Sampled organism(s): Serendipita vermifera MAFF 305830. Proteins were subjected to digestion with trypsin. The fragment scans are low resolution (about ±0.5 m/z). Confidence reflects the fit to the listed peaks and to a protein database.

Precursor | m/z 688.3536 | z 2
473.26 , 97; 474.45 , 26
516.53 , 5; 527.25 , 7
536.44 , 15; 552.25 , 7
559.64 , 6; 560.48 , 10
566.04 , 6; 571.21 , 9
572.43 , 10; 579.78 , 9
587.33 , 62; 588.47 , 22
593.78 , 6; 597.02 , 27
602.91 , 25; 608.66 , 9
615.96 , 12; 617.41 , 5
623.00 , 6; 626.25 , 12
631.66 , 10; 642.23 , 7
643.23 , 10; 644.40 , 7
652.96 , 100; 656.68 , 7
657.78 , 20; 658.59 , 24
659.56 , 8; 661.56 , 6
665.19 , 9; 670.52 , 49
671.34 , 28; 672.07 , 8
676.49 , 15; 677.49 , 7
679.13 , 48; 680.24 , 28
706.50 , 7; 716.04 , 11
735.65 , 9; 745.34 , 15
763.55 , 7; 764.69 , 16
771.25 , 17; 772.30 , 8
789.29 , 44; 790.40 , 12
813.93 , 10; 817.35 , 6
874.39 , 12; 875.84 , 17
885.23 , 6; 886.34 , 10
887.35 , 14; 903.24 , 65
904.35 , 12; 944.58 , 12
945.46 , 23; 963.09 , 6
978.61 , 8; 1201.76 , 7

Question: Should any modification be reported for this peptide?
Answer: No reportable modification.

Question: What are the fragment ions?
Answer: 473.26 = y(4), 587.33 = y(5), 745.34 = y(7), 874.39 = y(8), 945.46 = y(9), 652.96 = y(12)^2, 789.29 = b(8), 886.34 = b(9)-NH3, 679.13 = parent-H2O^2, 474.45 = y(4) M+1, 588.47 = y(5) M+1, 790.40 = b(8) M+1

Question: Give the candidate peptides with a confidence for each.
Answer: AFIVAESANPSNR (prob. 99%)

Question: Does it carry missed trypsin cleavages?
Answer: None present.

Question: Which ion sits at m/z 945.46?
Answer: The signal at m/z 945.46 is annotated y(9): the last 9 residues (AESANPSNR), charge 1+.

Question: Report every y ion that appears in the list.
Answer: y4, y5, y7, y8, y9 and y12.